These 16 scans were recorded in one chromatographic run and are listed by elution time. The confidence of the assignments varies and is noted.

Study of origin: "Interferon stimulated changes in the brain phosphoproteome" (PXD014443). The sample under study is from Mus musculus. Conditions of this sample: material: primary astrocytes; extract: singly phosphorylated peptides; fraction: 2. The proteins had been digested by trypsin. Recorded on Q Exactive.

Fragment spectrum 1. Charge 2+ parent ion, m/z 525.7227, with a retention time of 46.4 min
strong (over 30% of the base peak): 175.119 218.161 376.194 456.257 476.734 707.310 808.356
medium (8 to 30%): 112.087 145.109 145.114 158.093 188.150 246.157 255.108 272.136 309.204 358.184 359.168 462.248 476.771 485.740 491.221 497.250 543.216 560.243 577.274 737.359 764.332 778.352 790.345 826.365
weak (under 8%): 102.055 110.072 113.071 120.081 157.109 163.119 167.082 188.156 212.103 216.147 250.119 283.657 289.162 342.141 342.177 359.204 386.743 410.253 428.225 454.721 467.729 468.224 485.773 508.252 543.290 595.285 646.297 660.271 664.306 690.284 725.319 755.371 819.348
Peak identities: 175.119 = y1 +R, 289.162 = y2 +N, 376.194 = y3 +S, 491.221 = y4 +D, 246.157 = b1 +[iTRAQ4plex]-T, 157.109 = y1-H2O, 158.093 = y1-NH3, 272.136 = y2-NH3, 358.184 = y3-H2O, 359.168 = y3-NH3, 560.243 = y5-H3PO4, 707.310 = y6-H3PO4, 462.248 = b3-H3PO4, 577.274 = b4-H3PO4, 664.306 = b5-H3PO4, 778.352 = b6-H3PO4, 218.161 = a1, 476.734 = p-H3PO4^2+, 112.087 = R-NH3 immonium, 120.081 = F immonium, 145.109 = intact tag
Interpretation: [iTRAQ4plex]-TFS[Phospho]DSNR
Estimated confidence: 99%

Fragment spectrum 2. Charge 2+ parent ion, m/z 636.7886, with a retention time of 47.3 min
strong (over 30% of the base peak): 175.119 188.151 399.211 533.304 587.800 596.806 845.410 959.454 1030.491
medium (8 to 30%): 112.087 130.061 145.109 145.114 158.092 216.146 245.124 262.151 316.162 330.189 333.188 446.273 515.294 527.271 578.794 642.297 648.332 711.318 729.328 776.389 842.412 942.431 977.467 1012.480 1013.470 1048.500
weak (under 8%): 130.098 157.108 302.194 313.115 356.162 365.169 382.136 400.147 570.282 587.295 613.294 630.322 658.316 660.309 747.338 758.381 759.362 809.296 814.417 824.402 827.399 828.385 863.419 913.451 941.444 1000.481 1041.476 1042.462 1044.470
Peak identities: 175.119 = y1 +R, 262.151 = y2 +S, 333.188 = y3 +A, 446.273 = y4 +L, 533.304 = y5 +S, 648.332 = y6 +D, 776.389 = y7 +Q, 216.146 = b1 +[iTRAQ4plex]-A, 330.189 = b2 +N, 157.108 = y1-H2O, 158.092 = y1-NH3, 245.124 = y2-NH3, 316.162 = y3-NH3, 515.294 = y5-H2O, 630.322 = y6-H2O, 758.381 = y7-H2O, 759.362 = y7-NH3, 845.410 = y8-H3PO4, 959.454 = y9-H3PO4, 399.211 = b3-H3PO4, 527.271 = b4-H3PO4, 642.297 = b5-H3PO4, 729.328 = b6-H3PO4, 809.296 = b6-H2O, 842.412 = b7-H3PO4, 913.451 = b8-H3PO4, 1000.481 = b9-H3PO4, 188.151 = a1, 302.194 = a2, 587.800 = p-H3PO4^2+, 112.087 = R-NH3 immonium, 145.109 = intact tag
Interpretation: [iTRAQ4plex]-ANS[Phospho]QDSLASR
Estimated confidence: 99%

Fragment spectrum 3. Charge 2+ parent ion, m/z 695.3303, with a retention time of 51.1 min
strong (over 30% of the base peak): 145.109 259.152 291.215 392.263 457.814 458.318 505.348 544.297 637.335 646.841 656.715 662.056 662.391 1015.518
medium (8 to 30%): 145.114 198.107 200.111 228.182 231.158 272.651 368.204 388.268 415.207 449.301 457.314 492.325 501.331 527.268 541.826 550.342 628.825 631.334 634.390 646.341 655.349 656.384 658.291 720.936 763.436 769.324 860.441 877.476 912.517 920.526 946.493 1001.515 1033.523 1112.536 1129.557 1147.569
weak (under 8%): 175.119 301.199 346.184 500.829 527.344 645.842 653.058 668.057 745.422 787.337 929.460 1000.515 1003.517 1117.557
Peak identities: 291.215 = y1 +K[iTRAQ4plex], 392.263 = y2 +T, 505.348 = y3 +L, 634.390 = y4 +E, 763.436 = y5 +E, 877.476 = y6 +N, 259.152 = b1 +[iTRAQ4plex]-N, 346.184 = b2 +S, 745.422 = y5-H2O, 946.493 = y7-H3PO4, 1033.523 = y8-H3PO4, 415.207 = b3-H3PO4, 658.291 = b5-H3PO4, 787.337 = b6-H3PO4, 231.158 = a1, 646.341 = p-H3PO4^2+, 145.109 = intact tag, 646.841 = p-H3PO4^2+ M+1
Interpretation: [iTRAQ4plex]-NSS[Phospho]NEELTK[iTRAQ4plex]
Estimated confidence: 99%

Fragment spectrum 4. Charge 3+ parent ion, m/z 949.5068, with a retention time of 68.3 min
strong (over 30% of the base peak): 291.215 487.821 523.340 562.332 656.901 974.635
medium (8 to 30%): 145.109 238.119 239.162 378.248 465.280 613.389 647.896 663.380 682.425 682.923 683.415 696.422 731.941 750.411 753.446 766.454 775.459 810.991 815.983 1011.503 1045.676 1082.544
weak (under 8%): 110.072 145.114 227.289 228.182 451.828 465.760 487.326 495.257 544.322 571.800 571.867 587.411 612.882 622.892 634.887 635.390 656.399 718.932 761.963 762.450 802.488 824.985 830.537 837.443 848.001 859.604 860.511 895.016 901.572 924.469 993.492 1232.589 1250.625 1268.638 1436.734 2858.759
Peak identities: 291.215 = y1 +K[iTRAQ4plex], 378.248 = y2 +S, 465.280 = y3 +S, 562.332 = y4 +P, 663.380 = y5 +T, 750.411 = y6 +S, 837.443 = y7 +S, 924.469 = y8 +S, 1011.503 = y9 +S, 1082.544 = y10 +A, 1268.638 = y12 +SV, 1436.734 = y14 +PA, 587.411 = b3 +[iTRAQ4plex]-GLK[iTRAQ4plex], 859.604 = b4 +K[iTRAQ4plex], 974.635 = b5 +D, 487.821 = b5^2+, 1045.676 = b6 +A, 523.340 = b6^2+, 571.867 = b7^2+ +P, 544.322 = y4-H2O, 993.492 = y9-H2O, 1250.625 = y12-H2O, 613.389 = b8-H2O^2+, 656.901 = b9-H3PO4^2+, 145.109 = intact tag
Interpretation: [iTRAQ4plex]-GLK[iTRAQ4plex]K[iTRAQ4plex]DAPTS[Phospho]PASVASSSSTPSSK[iTRAQ4plex]
Estimated confidence: 75%
Close rivals: [iTRAQ4plex]-GLK[iTRAQ4plex]K[iTRAQ4plex]DAPT[Phospho]SPASVASSSSTPSSK[iTRAQ4plex] (25%)
Too few site-determining ions to place the modification firmly.

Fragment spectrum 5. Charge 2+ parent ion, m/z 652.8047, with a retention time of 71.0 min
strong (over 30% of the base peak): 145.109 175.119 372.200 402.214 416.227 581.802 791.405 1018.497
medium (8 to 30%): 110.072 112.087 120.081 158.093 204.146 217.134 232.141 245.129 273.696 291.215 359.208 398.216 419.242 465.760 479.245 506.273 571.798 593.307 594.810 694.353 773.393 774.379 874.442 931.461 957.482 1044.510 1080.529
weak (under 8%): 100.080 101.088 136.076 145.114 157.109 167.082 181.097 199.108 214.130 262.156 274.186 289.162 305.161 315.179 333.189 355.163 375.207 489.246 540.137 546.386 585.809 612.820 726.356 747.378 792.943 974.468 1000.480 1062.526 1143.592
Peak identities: 175.119 = y1 +R, 419.242 = y3 +PF, 506.273 = y4 +S, 593.307 = y5 +S, 694.353 = y6 +T, 791.405 = y7 +P, 232.141 = b1 +[iTRAQ4plex]-S, 333.189 = b2 +T, 157.109 = y1-H2O, 158.093 = y1-NH3, 305.161 = y2-NH3, 402.214 = y3-NH3, 489.246 = y4-NH3, 773.393 = y7-H2O, 774.379 = y7-NH3, 874.442 = y8-H3PO4, 315.179 = b2-H2O, 416.227 = b3-H3PO4, 204.146 = a1, 181.097 = internal PT-H2O, 199.108 = internal PT, 217.134 = internal PF-CO, 245.129 = internal PF, 112.087 = R-NH3 immonium, 120.081 = F immonium, 145.109 = intact tag
Interpretation: [iTRAQ4plex]-STT[Phospho]PTSSPFR
Estimated confidence: 99%

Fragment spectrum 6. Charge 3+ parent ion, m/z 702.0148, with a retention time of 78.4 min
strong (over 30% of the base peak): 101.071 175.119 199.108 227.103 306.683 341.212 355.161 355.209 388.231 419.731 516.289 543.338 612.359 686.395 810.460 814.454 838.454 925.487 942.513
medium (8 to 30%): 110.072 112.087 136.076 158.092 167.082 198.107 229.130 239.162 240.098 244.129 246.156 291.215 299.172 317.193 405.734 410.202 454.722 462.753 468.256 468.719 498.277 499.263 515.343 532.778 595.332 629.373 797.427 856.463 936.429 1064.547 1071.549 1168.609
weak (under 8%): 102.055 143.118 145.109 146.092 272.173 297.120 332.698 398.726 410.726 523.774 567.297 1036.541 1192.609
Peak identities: 175.119 = y1 +R, 246.156 = y2 +A, 317.193 = y3 +A, 388.231 = y4 +A, 516.289 = y5 +Q, 629.373 = y6 +L, 686.395 = y7 +G, 814.454 = y8 +Q, 942.513 = y9 +Q, 1071.549 = y10 +E, 1168.609 = y11 +P, 543.338 = b3 +[iTRAQ4plex]-RLE, 272.173 = b3^2+, 936.429 = b6 +S[Phospho]PE, 468.719 = b6^2+, 158.092 = y1-NH3, 229.130 = y2-NH3, 499.263 = y5-NH3, 797.427 = y8-NH3, 925.487 = y9-NH3, 612.359 = b4-H3PO4, 306.683 = b4-H3PO4^2+, 355.209 = b5-H3PO4^2+, 838.454 = b6-H3PO4, 419.731 = b6-H3PO4^2+, 468.256 = b7-H3PO4^2+, 1064.547 = b8-H3PO4, 532.778 = b8-H3PO4^2+, 1192.609 = b9-H3PO4, 515.343 = a3, 199.108 = internal PE-CO, 227.103 = internal PE, 299.172 = internal QGL, 355.161 = internal PEQ, 101.071 = Q immonium, 102.055 = E immonium, 112.087 = R-NH3 immonium, 145.109 = intact tag
Interpretation: [iTRAQ4plex]-RLES[Phospho]PEPEQQGLQAAAR
Estimated confidence: 99%

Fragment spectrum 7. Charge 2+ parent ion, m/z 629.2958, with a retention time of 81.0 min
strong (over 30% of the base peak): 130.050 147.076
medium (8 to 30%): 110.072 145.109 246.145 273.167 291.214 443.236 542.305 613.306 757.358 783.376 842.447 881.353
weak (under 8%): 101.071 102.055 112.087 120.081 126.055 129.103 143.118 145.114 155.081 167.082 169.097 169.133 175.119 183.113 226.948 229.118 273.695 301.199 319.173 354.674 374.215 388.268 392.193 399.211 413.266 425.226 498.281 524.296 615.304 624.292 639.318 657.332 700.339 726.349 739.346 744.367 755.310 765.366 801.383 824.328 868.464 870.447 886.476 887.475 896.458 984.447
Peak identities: 147.076 = y1 +Q, 246.145 = y2 +V, 273.167 = b1 +[iTRAQ4plex]-Q, 374.215 = b2 +T, 755.310 = b5 +S[Phospho]VD, 130.050 = y1-NH3, 229.118 = y2-NH3, 443.236 = b3-H3PO4, 542.305 = b4-H3PO4, 657.332 = b5-H3PO4, 744.367 = b6-H3PO4, 824.328 = b6-H2O, 801.383 = b7-H3PO4, 881.353 = b7-H2O, 101.071 = Q immonium, 145.109 = intact tag
Interpretation: [iTRAQ4plex]-QTS[Phospho]VDSGIVQ
Estimated confidence: 98%

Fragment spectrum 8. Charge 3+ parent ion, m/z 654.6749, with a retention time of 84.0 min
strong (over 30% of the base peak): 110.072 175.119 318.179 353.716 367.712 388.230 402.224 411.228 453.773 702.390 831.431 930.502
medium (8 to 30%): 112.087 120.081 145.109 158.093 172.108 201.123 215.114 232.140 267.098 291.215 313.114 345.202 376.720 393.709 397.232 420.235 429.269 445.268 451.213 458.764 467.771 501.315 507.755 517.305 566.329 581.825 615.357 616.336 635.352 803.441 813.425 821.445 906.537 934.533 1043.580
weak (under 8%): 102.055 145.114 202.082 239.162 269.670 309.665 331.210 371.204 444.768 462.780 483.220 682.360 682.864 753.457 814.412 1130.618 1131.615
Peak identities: 175.119 = y1 +R, 232.140 = y2 +G, 331.210 = y3 +V, 388.230 = y4 +G, 501.315 = y5 +L, 615.357 = y6 +N, 702.390 = y7 +S, 831.431 = y8 +E, 930.502 = y9 +V, 1043.580 = y10 +I, 1130.618 = y11 +S, 429.269 = b2 +[iTRAQ4plex]-QR, 566.329 = b3 +H, 158.093 = y1-NH3, 215.114 = y2-NH3, 371.204 = y4-NH3, 813.425 = y8-H2O, 814.412 = y8-NH3, 635.352 = b4-H3PO4, 318.179 = b4-H3PO4^2+, 367.712 = b5-H3PO4^2+, 821.445 = b6-H3PO4, 411.228 = b6-H3PO4^2+, 451.213 = b6-H2O^2+, 934.533 = b7-H3PO4, 467.771 = b7-H3PO4^2+, 507.755 = b7-H2O^2+, 517.305 = b8-H3PO4^2+, 581.825 = b9-H3PO4^2+, 682.360 = b11-H3PO4^2+, 201.123 = internal SI, 202.082 = internal SN, 102.055 = E immonium, 110.072 = H immonium, 112.087 = R-NH3 immonium, 145.109 = intact tag, 682.864 = b11-H3PO4^2+ M+1, 1131.615 = y11 M+1
Interpretation: [iTRAQ4plex]-QRHS[Phospho]VSIVESNLGVGR
Estimated confidence: 99%

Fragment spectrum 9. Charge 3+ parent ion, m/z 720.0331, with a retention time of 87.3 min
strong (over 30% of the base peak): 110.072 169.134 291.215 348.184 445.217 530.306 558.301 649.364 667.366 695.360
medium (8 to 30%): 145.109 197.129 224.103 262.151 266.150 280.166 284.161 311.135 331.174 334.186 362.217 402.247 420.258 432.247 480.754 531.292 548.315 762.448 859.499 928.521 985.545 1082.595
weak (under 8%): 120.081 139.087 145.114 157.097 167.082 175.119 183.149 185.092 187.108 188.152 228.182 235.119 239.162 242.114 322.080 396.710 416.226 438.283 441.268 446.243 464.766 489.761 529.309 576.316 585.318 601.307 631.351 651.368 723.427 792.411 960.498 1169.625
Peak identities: 291.215 = y1 +K[iTRAQ4plex], 420.258 = y2 +E, 548.315 = y3 +Q, 649.364 = y4 +T, 762.448 = y5 +L, 859.499 = y6 +P, 331.174 = b2 +[iTRAQ4plex]-AD, 445.217 = b3 +N, 558.301 = b4 +L, 695.360 = b5 +H, 348.184 = b5^2+, 792.411 = b6 +P, 396.710 = b6^2+, 446.243 = b7^2+ +V, 489.761 = b8^2+ +S, 402.247 = y2-H2O, 530.306 = y3-H2O, 531.292 = y3-NH3, 266.150 = y3-NH3^2+, 631.351 = y4-H2O, 928.521 = y7-H3PO4, 464.766 = y7-H3PO4^2+, 985.545 = y8-H3PO4, 1082.595 = y9-H3PO4, 1169.625 = y10-H3PO4, 585.318 = y10-H3PO4^2+, 960.498 = b8-H2O, 480.754 = b8-H2O^2+, 601.307 = b11-H3PO4^2+, 188.152 = a1, 667.366 = a5, 157.097 = internal SP-CO, 167.082 = internal SP-H2O, 169.134 = internal PV-CO, 185.092 = internal SP, 187.108 = internal VS, 197.129 = internal PV, 224.103 = internal SPG-H2O, 235.119 = internal HP, 242.114 = internal SPG, 284.161 = internal PVS, 322.080 = internal PGS[Phospho], 334.186 = internal HPV, 110.072 = H immonium, 145.109 = intact tag
Interpretation: [iTRAQ4plex]-ADNLHPVSPGS[Phospho]PLTQEK[iTRAQ4plex]
Estimated confidence: 98%

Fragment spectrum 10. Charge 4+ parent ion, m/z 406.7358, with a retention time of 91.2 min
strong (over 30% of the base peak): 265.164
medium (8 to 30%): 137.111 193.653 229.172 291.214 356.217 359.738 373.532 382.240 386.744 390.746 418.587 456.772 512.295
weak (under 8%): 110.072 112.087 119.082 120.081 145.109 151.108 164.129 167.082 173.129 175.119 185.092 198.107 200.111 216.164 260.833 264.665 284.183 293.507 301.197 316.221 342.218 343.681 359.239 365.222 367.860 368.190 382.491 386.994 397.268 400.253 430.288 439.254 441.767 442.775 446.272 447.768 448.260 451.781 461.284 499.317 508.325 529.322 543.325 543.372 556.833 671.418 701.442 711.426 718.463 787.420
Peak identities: 291.214 = y1 +K[iTRAQ4plex], 316.221 = y4^2+ +ALR, 718.463 = y5 +S, 359.738 = y5^2+, 151.108 = b1^2+ +[iTRAQ4plex]-R, 529.322 = b3 +ID, 265.164 = b3^2+, 430.288 = y2-NH3, 543.372 = y3-NH3, 701.442 = y5-NH3, 442.775 = y7-H3PO4^2+, 499.317 = y8-H3PO4^2+, 556.833 = y9-H3PO4^2+, 397.268 = b2-NH3, 512.295 = b3-NH3, 711.426 = b5-H3PO4, 356.217 = b5-H3PO4^2+, 448.260 = b7-H3PO4^2+, 382.240 = p-H3PO4^4+, 167.082 = internal PS-H2O, 185.092 = internal PS, 112.087 = R-NH3 immonium, 145.109 = intact tag, 382.491 = p-H3PO4^4+ M+1
Interpretation: [iTRAQ4plex]-RIDIS[Phospho]PSALRK[iTRAQ4plex]
Estimated confidence: 99%

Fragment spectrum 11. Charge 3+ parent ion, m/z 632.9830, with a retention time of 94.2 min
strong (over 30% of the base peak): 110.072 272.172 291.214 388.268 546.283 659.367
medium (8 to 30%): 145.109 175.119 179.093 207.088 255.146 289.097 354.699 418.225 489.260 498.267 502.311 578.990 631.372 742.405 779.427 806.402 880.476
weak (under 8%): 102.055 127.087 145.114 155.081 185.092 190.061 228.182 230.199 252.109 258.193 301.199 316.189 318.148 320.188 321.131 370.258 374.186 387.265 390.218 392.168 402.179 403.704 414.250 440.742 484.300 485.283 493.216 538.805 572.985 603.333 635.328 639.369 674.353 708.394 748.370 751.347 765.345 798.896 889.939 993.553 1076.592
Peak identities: 291.214 = y1 +K[iTRAQ4plex], 388.268 = y2 +P, 502.311 = y3 +N, 639.369 = y4 +H, 320.188 = y4^2+, 258.193 = b1 +[iTRAQ4plex]-L, 418.225 = b2 +C[Carbamidomethyl], 489.260 = b3 +A, 546.283 = b4 +G, 659.367 = b5 +I, 806.402 = b6 +M[Oxidation], 370.258 = y2-H2O, 484.300 = y3-H2O, 485.283 = y3-NH3, 708.394 = y5-H3PO4, 354.699 = y5-H3PO4^2+, 779.427 = y6-H3PO4, 390.218 = y6-H3PO4^2+, 880.476 = y7-H3PO4, 440.742 = y7-H3PO4^2+, 993.553 = y8-H3PO4, 742.405 = b6-CH4SO, 230.199 = a1, 631.372 = a5, 252.109 = internal HN, 289.097 = internal C[Carbamidomethyl]AG, 318.148 = internal GIM[Oxidation], 402.179 = internal C[Carbamidomethyl]AGI, 110.072 = H immonium, 145.109 = intact tag
Interpretation: [iTRAQ4plex]-LC[Carbamidomethyl]AGIM[Oxidation]ITAS[Phospho]HNPK[iTRAQ4plex]
Estimated confidence: 99%

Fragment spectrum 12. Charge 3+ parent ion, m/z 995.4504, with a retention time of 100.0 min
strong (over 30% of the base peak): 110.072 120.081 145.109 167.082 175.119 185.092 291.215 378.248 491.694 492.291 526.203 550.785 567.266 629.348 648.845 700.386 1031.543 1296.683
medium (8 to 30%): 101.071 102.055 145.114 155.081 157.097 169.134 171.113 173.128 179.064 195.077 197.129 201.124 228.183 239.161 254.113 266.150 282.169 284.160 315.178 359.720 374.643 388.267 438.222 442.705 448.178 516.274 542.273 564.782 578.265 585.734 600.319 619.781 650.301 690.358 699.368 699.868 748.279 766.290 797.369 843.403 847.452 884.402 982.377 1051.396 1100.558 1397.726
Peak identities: 291.215 = y1 +K[iTRAQ4plex], 378.248 = y2 +S, 492.291 = y3 +N, 629.348 = y4 +H, 315.178 = y4^2+, 700.386 = y5 +A, 847.452 = y6 +F, 1031.543 = y8 +PS, 516.274 = y8^2+, 282.169 = b1 +[iTRAQ4plex]-H, 766.290 = b5, 1100.558 = y9-H3PO4, 550.785 = y9-H3PO4^2+, 600.319 = y10-H3PO4^2+, 1296.683 = y11-H3PO4, 648.845 = y11-H3PO4^2+, 1397.726 = y12-H3PO4, 699.368 = y12-H3PO4^2+, 438.222 = b3-H3PO4, 567.266 = b4-H3PO4, 748.279 = b5-H2O, 374.643 = b5-H2O^2+, 448.178 = b6-H2O^2+, 982.377 = b7-H2O, 491.694 = b7-H2O^2+, 585.734 = b9-H2O^2+, 157.097 = internal PS-CO, 167.082 = internal PS-H2O, 169.134 = internal PV-CO, 173.128 = internal TV-CO, 185.092 = internal PS, 197.129 = internal PV, 201.124 = internal TV, 102.055 = E immonium, 110.072 = H immonium, 120.081 = F immonium, 145.109 = intact tag, 699.868 = y12-H3PO4^2+ M+1
Interpretation: [iTRAQ4plex]-HSS[Phospho]ETFSSTTTVTPVS[Phospho]PSFAHNSK[iTRAQ4plex]
Estimated confidence: 60%
Close rivals: [iTRAQ4plex]-HS[Phospho]SETFSSTTTVTPVS[Phospho]PSFAHNSK[iTRAQ4plex] (40%)
Too few site-determining ions to place the modification firmly.

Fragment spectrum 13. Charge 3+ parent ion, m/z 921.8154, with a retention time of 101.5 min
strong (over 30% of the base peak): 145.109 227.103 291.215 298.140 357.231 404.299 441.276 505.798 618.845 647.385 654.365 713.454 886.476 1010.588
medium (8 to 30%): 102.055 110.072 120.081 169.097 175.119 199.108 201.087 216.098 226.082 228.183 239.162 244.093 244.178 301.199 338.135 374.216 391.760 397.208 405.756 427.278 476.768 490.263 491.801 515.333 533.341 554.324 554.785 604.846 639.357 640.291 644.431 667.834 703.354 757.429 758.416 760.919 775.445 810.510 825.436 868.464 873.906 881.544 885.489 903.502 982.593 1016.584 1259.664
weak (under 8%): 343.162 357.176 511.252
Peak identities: 291.215 = y1 +K[iTRAQ4plex], 404.299 = y2 +L, 533.341 = y3 +E, 647.385 = y4 +N, 775.445 = y5 +Q, 903.502 = y6 +Q, 1016.584 = y7 +I, 1259.664 = y9 +NE, 244.178 = b1 +[iTRAQ4plex]-V, 644.431 = b3 +QK[iTRAQ4plex], 490.263 = b6^2+ +S[Phospho]PA, 554.785 = b7^2+ +E, 667.834 = b9^2+ +PE, 703.354 = b10^2+ +A, 515.333 = y3-H2O, 757.429 = y5-H2O, 758.416 = y5-NH3, 885.489 = y6-H2O, 886.476 = y6-NH3, 713.454 = b4-H3PO4, 357.231 = b4-H3PO4^2+, 810.510 = b5-H3PO4, 405.756 = b5-H3PO4^2+, 881.544 = b6-H3PO4, 441.276 = b6-H3PO4^2+, 1010.588 = b7-H3PO4, 505.798 = b7-H3PO4^2+, 554.324 = b8-H3PO4^2+, 618.845 = b9-H3PO4^2+, 654.365 = b10-H3PO4^2+, 760.919 = b12-H3PO4^2+, 825.436 = b13-H3PO4^2+, 169.097 = internal PA, 199.108 = internal EP-CO, 201.087 = internal AE, 216.098 = internal NE-CO, 226.082 = internal NE-H2O, 227.103 = internal EP, 244.093 = internal NE, 298.140 = internal PAE, 343.162 = internal VNE, 357.176 = internal NEI, 397.208 = internal PEAV, 511.252 = internal PEAVN, 640.291 = internal PEAVNE, 102.055 = E immonium, 145.109 = intact tag
Interpretation: [iTRAQ4plex]-VQK[iTRAQ4plex]S[Phospho]PAEPEAVNEIQQNELK[iTRAQ4plex]
Estimated confidence: 99%

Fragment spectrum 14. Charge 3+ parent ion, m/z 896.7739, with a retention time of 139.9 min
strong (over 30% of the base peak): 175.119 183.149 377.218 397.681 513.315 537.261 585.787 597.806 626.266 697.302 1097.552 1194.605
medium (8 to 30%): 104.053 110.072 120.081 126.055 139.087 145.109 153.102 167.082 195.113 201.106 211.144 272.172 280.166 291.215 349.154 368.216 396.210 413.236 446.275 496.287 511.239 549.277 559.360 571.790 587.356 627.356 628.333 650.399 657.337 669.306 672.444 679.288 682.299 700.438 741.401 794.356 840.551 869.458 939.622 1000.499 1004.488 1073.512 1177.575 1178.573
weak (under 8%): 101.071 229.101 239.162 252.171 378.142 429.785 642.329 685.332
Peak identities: 175.119 = y1 +R, 513.315 = y4 +PIQ, 627.356 = y5 +N, 741.401 = y6 +N, 869.458 = y7 +Q, 1000.499 = y8 +M, 1097.552 = y9 +P, 549.277 = y9^2+, 1194.605 = y10 +P, 597.806 = y10^2+, 396.210 = b3 +[iTRAQ4plex]-GGH, 511.239 = b4 +D, 626.266 = b5 +D, 697.302 = b6 +A, 349.154 = b6^2+, 794.356 = b7 +P, 397.681 = b7^2+, 1004.488 = b9 +PL, 496.287 = y4-NH3, 1177.575 = y10-NH3, 679.288 = b6-H2O, 1073.512 = b10-H3PO4, 537.261 = b10-H3PO4^2+, 585.787 = b11-H3PO4^2+, 642.329 = b12-H3PO4^2+, 368.216 = a3, 669.306 = a6, 183.149 = internal PL-CO, 195.113 = internal PP, 201.106 = internal PM-CO, 211.144 = internal PL, 229.101 = internal PM, 378.142 = internal PLS[Phospho], 682.299 = internal PPMQNN, 685.332 = internal PPLS[Phospho]PL, 101.071 = Q immonium, 104.053 = M immonium, 110.072 = H immonium, 145.109 = intact tag, 1178.573 = y10-NH3 M+1
Interpretation: [iTRAQ4plex]-GGHDDAPPLS[Phospho]PLLPPMQNNPIQR
Estimated confidence: 99%

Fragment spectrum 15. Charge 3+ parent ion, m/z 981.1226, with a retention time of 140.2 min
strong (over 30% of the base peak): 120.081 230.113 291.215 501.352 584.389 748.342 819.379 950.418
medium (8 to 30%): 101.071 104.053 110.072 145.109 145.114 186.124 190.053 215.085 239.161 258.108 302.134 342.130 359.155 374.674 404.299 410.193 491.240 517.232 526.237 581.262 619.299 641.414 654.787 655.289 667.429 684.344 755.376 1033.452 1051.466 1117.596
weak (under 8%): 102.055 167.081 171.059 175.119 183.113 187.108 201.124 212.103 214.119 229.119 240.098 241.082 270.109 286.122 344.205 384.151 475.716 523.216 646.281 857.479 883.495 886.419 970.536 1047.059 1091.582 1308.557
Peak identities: 291.215 = y1 +K[iTRAQ4plex], 404.299 = y2 +I, 501.352 = y3 +P, 344.205 = b2 +[iTRAQ4plex]-AQ, 491.240 = b3 +M[Oxidation], 619.299 = b4 +Q, 748.342 = b5 +E, 819.379 = b6 +A, 950.418 = b7 +M, 1051.466 = b8 +T, 1308.557 = b10 +QE, 584.389 = y4-H3PO4, 684.344 = b5-CH4SO, 755.376 = b6-CH4SO, 886.419 = b7-CH4SO, 1033.452 = b8-H2O, 187.108 = internal VS, 201.124 = internal EV-CO, 212.103 = internal TQ-H2O, 229.119 = internal EV, 230.113 = internal TQ, 240.098 = internal QE-H2O, 258.108 = internal QE, 302.134 = internal VSD, 359.155 = internal TQE, 101.071 = Q immonium, 102.055 = E immonium, 104.053 = M immonium, 120.081 = F immonium, 145.109 = intact tag
Interpretation: [iTRAQ4plex]-AQM[Oxidation]QEAMTQEVSDVFSDTTT[Phospho]PIK[iTRAQ4plex]
Estimated confidence: 90%

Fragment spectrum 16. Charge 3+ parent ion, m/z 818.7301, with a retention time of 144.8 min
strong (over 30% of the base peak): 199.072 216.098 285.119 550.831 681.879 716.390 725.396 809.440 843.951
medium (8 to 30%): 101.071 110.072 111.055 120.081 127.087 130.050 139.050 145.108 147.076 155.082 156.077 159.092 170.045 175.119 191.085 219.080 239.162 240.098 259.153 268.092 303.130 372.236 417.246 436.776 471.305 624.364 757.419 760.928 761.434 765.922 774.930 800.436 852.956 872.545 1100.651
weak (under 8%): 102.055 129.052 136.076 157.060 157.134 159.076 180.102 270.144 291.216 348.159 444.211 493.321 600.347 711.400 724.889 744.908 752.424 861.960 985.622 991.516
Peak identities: 147.076 = y1 +Q, 259.153 = b1 +[iTRAQ4plex]-N, 372.236 = b2 +I, 471.305 = b3 +V, 600.347 = b4 +E, 872.545 = b5 +K[iTRAQ4plex], 436.776 = b5^2+, 985.622 = b6 +I, 493.321 = b6^2+, 1100.651 = b7 +D, 550.831 = b7^2+, 624.364 = b8^2+ +F, 681.879 = b9^2+ +D, 725.396 = b10^2+ +S, 774.930 = b11^2+ +V, 861.960 = b13^2+ +SS, 130.050 = y1-NH3, 216.098 = y2-H3PO4, 303.130 = y3-H3PO4, 716.390 = b10-H2O^2+, 765.922 = b11-H2O^2+, 809.440 = b12-H2O^2+, 852.956 = b13-H2O^2+, 159.076 = internal AS, 191.085 = internal M[Oxidation]A-CO, 219.080 = internal M[Oxidation]A, 348.159 = internal SIM[Oxidation], 101.071 = Q immonium, 102.055 = E immonium, 120.081 = F immonium, 145.108 = intact tag
Interpretation: [iTRAQ4plex]-NIVEK[iTRAQ4plex]IDFDSVSSIM[Oxidation]ASS[Phospho]Q
Estimated confidence: 50%
Close rivals: [iTRAQ4plex]-NIVEK[iTRAQ4plex]IDFDSVS[Phospho]SIM[Oxidation]ASSQ (25%); [iTRAQ4plex]-NIVEK[iTRAQ4plex]IDFDS[Phospho]VSSIM[Oxidation]ASSQ (15%)
Too few site-determining ions to place the modification firmly.